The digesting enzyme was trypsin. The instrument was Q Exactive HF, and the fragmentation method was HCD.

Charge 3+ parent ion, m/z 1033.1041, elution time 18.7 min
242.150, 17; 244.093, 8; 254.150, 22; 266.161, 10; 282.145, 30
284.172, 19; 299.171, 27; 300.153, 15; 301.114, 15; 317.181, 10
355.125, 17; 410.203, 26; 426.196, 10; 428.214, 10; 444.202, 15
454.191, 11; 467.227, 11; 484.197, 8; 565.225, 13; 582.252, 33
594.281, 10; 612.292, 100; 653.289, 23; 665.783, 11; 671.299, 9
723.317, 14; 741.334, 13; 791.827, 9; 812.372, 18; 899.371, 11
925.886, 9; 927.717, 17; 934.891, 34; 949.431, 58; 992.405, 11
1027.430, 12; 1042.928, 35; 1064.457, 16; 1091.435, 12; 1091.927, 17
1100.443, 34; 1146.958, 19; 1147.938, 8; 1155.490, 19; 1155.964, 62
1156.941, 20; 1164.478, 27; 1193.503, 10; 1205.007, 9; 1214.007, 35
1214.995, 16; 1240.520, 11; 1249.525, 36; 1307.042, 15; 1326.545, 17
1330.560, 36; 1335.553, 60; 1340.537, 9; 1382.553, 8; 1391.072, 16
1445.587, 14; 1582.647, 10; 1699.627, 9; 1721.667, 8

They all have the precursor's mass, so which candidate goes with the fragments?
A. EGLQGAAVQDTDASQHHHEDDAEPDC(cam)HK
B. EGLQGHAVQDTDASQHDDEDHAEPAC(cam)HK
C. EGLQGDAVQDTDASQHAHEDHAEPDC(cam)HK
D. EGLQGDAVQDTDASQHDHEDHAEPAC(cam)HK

D, which is EGLQGDAVQDTDASQHDHEDHAEPAC(cam)HK. Matched ions (b and y): 6 for A, 12 for B, 18 for C and 26 for D.

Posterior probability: 99%
Peak labels:
| m/z | ion |
|---|---|
| 242.150 | int(LQ) |
| 244.093 | int(QD) |
| 266.161 | y2-H2O |
| 282.145 | b3-H2O |
| 284.172 | y2 |
| 299.171 | int(GLQ) |
| 300.153 | b3 |
| 301.114 | int(QGD) |
| 410.203 | b4-H2O |
| 428.214 | b4 |
| 444.202 | y3 |
| 467.227 | b5-H2O |
| 582.252 | b6-H2O |
| 612.292 | y5 |
| 653.289 | b7-H2O |
| 665.783 | y11++ |
| 671.299 | b7 |
| 741.334 | y6 |
| 791.827 | y13++ |
| 812.372 | y7 |
| 899.371 | y15++ |
| 925.886 | y16-H2O++ |
| 934.891 | y16++ |
| 949.431 | y8 |
| 992.405 | y17++ |
| 1027.430 | precursor-NH3+++ |
| 1042.928 | y18++ |
| 1064.457 | y9 |
| 1091.435 | y19-H2O++ |
| 1091.927 | y19-NH3++ |
| 1100.443 | y19++ |
| 1155.964 | y20-NH3++ |
| 1164.478 | y20++ |
| 1193.503 | y10 |
| 1205.007 | y21-H2O++ |
| 1214.007 | y21++ |
| 1240.520 | y22-H2O++ |
| 1249.525 | y22++ |
| 1307.042 | y23++ |
| 1326.545 | y24-H2O++ |
| 1330.560 | y11 |
| 1335.553 | y24++ |
| 1391.072 | y25-NH3++ |
| 1445.587 | y12 |
| 1582.647 | y13 |